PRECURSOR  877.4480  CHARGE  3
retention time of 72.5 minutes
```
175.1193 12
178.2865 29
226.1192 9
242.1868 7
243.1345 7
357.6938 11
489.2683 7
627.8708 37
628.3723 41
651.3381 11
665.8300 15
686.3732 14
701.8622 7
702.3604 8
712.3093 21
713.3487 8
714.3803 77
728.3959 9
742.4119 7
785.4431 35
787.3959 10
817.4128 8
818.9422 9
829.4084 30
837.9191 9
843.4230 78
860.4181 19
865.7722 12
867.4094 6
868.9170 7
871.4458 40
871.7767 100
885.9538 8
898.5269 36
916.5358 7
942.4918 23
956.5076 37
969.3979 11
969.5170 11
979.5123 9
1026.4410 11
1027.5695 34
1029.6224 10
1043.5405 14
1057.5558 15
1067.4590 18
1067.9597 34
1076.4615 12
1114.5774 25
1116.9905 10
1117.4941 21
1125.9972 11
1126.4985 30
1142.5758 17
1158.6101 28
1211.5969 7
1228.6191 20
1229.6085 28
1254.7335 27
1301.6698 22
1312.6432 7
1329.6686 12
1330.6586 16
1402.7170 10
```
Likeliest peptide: no confident match
Measured neutral mass: 2629.322 Da

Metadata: Sample from Escherichia coli. Sample conditions: fraction: peptide SEC fraction 6. Enzyme used for proteolysis: trypsin. Which instrument and fragmentation? Orbitrap Fusion Lumos and HCD.